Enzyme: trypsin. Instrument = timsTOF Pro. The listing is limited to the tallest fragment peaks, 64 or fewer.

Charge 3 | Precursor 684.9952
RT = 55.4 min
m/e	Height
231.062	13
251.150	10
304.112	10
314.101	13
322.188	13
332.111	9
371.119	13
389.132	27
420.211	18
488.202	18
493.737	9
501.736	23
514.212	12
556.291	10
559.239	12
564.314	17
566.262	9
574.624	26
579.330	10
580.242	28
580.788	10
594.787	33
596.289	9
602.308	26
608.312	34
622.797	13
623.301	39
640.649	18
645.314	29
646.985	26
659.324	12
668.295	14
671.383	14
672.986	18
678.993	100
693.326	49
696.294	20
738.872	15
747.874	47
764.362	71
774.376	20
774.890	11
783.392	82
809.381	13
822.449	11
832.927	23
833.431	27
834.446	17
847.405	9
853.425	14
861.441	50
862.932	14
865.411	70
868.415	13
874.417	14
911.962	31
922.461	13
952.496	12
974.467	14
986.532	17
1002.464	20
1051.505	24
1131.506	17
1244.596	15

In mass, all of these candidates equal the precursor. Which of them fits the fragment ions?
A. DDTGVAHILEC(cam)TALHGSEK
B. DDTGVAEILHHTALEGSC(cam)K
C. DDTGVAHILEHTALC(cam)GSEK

Select C (DDTGVAHILEHTALC(cam)GSEK). b and y ions matched to peaks: 21 for A, 19 for B and 27 for C.

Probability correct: 99%
Peak assignments: 231.06 (b2), 251.15 (int HI), 304.11 (a3), 314.10 (b3-H2O), 322.19 (int AHI), 332.11 (b3), 371.12 (b4-H2O), 389.13 (b4), 420.21 (y4), 488.20 (b5), 501.74 (y9²⁺), 559.24 (b6), 566.26 (y10²⁺), 574.62 (y16³⁺), 580.24 (y5), 594.79 (b11²⁺), 608.31 (y17³⁺), 622.80 (y11²⁺), 645.31 (b12²⁺), 678.99 (precursor-H2O³⁺), 693.33 (y6), 696.29 (b7), 738.87 (y13-H2O²⁺), 747.87 (y13²⁺), 764.36 (y7), 774.38 (y14-H2O²⁺), 774.89 (y14-NH3²⁺), 783.39 (y14²⁺), 809.38 (b8), 832.93 (y15²⁺), 833.43 (y15²⁺ isotope), 847.41 (y8-H2O), 861.44 (y16²⁺), 865.41 (y8), 911.96 (y17²⁺), 922.46 (b9), 1002.46 (y9), 1051.51 (b10), 1131.51 (y10), 1244.60 (y11)